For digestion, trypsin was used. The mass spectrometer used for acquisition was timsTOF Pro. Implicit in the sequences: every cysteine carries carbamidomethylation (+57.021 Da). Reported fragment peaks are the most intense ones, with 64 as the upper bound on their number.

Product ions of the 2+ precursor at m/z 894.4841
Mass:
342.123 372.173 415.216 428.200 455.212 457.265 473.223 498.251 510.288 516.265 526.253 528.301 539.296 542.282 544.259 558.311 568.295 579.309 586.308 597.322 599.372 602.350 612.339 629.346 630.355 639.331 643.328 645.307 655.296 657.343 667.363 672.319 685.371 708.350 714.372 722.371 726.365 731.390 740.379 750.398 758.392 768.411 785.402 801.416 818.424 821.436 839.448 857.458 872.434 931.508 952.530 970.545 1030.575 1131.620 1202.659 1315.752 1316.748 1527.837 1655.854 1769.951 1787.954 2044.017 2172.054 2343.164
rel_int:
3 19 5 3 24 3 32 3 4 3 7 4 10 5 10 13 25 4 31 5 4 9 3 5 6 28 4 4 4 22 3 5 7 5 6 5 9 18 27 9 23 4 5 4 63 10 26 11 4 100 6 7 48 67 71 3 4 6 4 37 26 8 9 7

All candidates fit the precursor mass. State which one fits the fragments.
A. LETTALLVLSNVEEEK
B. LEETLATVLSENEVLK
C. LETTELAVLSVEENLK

Answer B: LEETLATVLSENEVLK. Matching b and y ions: 2 for A, 15 for B and 7 for C.

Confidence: 0.99
Fragment annotation:
mz,ion
372.173,b3
415.216,int. ETLA
455.212,b4-18
473.223,b4
558.311,a5
568.295,b5-18
586.308,b5
602.350,y5
629.346,a6
639.331,b6-18
657.343,b6
714.372,y6-17
731.390,y6
740.379,b7-18
758.392,b7
818.424,y7
839.448,b8-18
857.458,b8
931.508,y8
952.530,b9-18
970.545,b9
1030.575,y9
1131.620,y10
1202.659,y11
1315.752,y12
1316.748,y12 M+1
1527.837,y14-18
1787.954,prec